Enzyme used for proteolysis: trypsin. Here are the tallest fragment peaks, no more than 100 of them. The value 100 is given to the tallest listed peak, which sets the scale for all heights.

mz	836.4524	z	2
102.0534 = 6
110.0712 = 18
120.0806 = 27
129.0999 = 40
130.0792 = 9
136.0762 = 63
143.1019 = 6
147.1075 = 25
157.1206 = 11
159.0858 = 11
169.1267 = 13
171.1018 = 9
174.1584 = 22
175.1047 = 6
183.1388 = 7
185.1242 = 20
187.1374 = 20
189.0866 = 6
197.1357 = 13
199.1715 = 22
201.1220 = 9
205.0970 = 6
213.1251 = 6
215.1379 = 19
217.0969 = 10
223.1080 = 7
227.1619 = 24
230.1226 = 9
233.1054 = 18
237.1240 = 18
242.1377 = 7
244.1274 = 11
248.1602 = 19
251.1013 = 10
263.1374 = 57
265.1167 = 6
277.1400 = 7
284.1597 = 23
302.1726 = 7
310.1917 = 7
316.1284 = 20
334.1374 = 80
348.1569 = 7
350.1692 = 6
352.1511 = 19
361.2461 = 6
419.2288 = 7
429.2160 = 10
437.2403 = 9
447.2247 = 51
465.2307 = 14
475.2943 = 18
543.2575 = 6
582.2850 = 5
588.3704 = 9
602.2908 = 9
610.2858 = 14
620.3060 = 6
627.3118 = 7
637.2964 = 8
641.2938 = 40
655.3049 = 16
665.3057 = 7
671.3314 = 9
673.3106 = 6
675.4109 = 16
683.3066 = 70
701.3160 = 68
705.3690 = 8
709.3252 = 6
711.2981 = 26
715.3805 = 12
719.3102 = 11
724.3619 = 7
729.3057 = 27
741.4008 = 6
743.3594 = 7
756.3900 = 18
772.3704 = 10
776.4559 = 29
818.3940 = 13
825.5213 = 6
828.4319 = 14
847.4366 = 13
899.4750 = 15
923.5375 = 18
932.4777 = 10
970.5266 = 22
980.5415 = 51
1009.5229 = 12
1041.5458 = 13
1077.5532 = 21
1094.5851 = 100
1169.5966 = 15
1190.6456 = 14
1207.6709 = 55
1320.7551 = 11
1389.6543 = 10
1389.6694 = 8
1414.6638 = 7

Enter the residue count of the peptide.
Number of residues: 15.

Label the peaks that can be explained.
y2	248.1602
y3	361.2461
y4	475.2943
y5	588.3704
y6	675.4109
y7	776.4559
y8	923.5375
y9	980.5415
y10	1094.5851
y11	1207.6709
y12	1320.7551
b2	251.1013
b3	352.1511
b4	465.2307
y10-NH3	1077.5532
y11-NH3	1190.6456
b3-H2O	334.1374
b4-H2O	447.2247
a2	223.1080
a4	437.2403
STL-H2O internal	284.1597
STL internal	302.1726
imm F	120.0806
imm Y	136.0762

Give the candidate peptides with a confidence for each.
{"YSTLINGFTSLNITK": 0.99}